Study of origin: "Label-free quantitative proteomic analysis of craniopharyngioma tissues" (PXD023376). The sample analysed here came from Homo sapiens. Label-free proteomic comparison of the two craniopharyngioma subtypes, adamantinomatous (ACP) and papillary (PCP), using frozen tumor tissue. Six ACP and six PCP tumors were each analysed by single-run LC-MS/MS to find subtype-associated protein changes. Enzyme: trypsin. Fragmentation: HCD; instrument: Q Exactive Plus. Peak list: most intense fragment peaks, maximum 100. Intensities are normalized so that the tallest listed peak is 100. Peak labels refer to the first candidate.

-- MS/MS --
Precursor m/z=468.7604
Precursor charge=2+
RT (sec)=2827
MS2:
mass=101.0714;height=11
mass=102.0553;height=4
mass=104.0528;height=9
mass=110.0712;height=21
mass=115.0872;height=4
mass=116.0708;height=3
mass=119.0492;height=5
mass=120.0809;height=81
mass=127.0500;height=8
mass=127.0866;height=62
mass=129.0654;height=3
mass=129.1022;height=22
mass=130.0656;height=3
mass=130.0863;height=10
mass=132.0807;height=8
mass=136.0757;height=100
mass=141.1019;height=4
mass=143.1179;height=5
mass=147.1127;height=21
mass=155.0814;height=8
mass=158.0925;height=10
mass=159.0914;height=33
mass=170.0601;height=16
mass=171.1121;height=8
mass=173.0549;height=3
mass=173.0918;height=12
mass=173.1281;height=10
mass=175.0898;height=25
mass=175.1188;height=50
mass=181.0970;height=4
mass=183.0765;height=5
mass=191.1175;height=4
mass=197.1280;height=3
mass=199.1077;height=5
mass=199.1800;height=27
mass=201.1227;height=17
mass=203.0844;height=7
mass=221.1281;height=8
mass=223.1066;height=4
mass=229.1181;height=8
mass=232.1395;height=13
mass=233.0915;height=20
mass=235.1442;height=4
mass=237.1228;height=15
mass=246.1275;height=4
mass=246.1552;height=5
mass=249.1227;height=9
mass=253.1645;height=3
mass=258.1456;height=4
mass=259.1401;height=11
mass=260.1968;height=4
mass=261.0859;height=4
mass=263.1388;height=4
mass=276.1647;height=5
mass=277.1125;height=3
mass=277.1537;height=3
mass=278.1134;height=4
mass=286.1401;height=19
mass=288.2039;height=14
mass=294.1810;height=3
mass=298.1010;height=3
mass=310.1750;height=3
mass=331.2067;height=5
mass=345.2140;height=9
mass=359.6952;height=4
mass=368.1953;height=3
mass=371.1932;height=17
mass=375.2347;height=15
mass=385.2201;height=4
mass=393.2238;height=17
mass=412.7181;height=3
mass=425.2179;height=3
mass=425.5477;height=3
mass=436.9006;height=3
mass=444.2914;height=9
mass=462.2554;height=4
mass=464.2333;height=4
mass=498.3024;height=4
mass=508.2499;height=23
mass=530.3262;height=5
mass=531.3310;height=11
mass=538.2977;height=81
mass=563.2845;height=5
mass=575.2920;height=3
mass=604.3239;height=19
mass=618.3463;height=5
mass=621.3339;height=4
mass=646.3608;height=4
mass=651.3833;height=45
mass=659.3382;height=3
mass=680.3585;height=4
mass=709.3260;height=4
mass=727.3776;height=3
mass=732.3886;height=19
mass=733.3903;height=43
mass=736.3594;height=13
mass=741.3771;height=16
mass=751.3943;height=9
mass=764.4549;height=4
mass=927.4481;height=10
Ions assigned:
136.0757 immonium Y
158.0925 y1-NH3
173.0549 b2
175.1188 y1
258.1456 a3
259.1401 y2-NH3
276.1647 y2
286.1401 b3
375.2347 y3
538.2977 y4
651.3833 y5
764.4549 y6
Proposed peptide: GDIIYVTR
Confidence: 99%
Close rivals: none found
PTMs: none; Molecular formula: C42H69N11O13; Calculated mass: 935.5076 Da; Mass error: -1.5 ppm; Intensity explained: 28%; Bonds covered: 6 of 7; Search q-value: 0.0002; Residues whose order the peaks leave open: G1-D2
Probable second peptide in the scan: YNPTWHC[Carbamidomethyl]IVGR (3+), giving y2 232.1395, b2 278.1134, y3 331.2067, y4 444.2914, y5 604.3239, y6 741.3771